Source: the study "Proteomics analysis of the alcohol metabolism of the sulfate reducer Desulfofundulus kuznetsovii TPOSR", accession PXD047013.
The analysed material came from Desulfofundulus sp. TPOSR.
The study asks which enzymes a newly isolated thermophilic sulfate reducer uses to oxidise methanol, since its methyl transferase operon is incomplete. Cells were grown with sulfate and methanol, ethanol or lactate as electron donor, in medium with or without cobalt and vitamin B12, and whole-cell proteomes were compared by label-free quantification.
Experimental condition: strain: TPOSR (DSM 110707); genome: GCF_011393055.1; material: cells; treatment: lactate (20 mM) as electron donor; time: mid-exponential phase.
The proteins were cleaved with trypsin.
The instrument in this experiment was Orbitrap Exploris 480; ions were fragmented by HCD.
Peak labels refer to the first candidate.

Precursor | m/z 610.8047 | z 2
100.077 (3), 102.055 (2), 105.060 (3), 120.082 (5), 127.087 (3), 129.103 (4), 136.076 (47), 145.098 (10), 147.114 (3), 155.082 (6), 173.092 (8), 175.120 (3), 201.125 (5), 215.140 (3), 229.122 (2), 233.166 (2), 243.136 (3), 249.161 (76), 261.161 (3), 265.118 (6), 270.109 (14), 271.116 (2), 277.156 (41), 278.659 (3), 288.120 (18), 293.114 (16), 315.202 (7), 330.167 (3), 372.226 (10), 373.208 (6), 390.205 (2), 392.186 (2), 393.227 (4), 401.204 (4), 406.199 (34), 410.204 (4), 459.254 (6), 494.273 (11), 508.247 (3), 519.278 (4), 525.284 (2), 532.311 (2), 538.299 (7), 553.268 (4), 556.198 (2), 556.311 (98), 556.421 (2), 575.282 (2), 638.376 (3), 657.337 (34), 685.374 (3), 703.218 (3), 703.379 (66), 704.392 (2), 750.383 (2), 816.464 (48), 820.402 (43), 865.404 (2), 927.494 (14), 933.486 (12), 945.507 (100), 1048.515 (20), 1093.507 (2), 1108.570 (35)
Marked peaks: 120.082 is immonium F, 136.076 is immonium Y, 145.098 is a2+, 155.082 is b2-H2O+, 173.092 is b2+, 175.120 is y1+, 270.109 is b3-H2O+, 288.120 is b3+, 330.167 is int. TDL, 373.208 is a4+, 393.227 is y3+, 401.204 is b4+, 494.273 is y4+, 575.282 is y9++, 657.337 is y5+, 820.402 is y6+, 933.486 is y7+, 1048.515 is y8+
Suggested sequence: ATDLYYTFAR, probability 99%
Modified residues: none
Elemental formula: C57H81N13O17
Theoretical neutral mass: 1219.5873 Da
Error: +6.1 ppm
Share of listed intensity explained: 28%
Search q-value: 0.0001
Protein: Protein translocase subunit SecA (secA, A0A1M6BYY3)
Protein positions: 230-239
Residues whose order the peaks leave open: F8-A9
Apparently also in the isolation window: IYELFPSGPAK (2+, m/z 611.33): 147.114 is y1+, 277.156 is b2+, 315.202 is y3+, 372.226 is y4+, 406.199 is b3+, 459.254 is y5+, 556.311 is y6+, 703.379 is y7+, 816.464 is y8+, 945.507 is y9+, 1108.570 is y10+